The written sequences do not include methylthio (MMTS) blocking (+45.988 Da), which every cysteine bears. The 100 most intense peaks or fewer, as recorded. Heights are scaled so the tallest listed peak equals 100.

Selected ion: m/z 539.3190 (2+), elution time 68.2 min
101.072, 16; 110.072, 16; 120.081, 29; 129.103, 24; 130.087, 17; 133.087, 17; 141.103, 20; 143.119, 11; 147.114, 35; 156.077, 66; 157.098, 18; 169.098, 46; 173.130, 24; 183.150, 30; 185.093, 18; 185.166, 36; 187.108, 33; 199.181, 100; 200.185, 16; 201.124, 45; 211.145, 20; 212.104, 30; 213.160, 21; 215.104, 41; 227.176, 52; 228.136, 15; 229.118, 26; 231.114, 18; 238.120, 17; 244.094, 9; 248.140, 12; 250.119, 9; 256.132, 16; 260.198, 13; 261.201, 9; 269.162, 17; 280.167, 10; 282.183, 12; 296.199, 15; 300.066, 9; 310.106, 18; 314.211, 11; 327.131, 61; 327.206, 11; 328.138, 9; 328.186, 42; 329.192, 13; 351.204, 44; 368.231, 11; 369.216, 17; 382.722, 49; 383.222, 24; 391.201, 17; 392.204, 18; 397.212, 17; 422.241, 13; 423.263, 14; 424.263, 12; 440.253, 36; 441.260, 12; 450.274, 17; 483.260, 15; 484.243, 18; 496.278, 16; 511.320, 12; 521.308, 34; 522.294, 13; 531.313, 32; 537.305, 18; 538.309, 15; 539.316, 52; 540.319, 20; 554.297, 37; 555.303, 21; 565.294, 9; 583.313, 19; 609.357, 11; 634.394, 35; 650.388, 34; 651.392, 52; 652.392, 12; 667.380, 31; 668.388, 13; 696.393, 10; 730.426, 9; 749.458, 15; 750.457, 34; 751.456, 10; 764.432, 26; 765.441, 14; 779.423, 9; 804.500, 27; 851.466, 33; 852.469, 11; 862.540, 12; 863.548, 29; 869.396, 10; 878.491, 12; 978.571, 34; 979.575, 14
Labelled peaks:
ion	m/z
H immonium	110.072
y1+	156.077
a2+	199.181
a2+ iso1	200.185
b2+	227.176
y2+	269.162
internal-PLA	282.183
b3-H2O+	296.199
b3+	314.211
internal-DVL	328.186
internal-DVL iso1	329.192
y3+	368.231
internal-SPLA	369.216
y7++	382.722
y7++ iso1	383.222
internal-PLAD	397.212
y4+	483.260
internal-PLADV	496.278
y5+	554.297
y5+ iso1	555.303
y6+	667.380
y6+ iso1	668.388
y7+	764.432
y7+ iso1	765.441
y8+	851.466
y8+ iso1	852.469
Proposed peptide: LLSPLADVLH [99%]
PTMs: none
Formula: C50H84N12O14
Precursor error: +0.4 ppm
Bonds covered: 8 of 9
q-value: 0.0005
Protein's organism: Saccharomyces cerevisiae
Precursor neutral mass: 1076.623 Da
Order not shown by the fragments: none

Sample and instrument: The sample analysed here came from Saccharomyces cerevisiae. Conditions of this sample: material: mitochondria; method: Orbitrap Exploris 480, DDA positive mode. The proteins underwent trypsin digestion.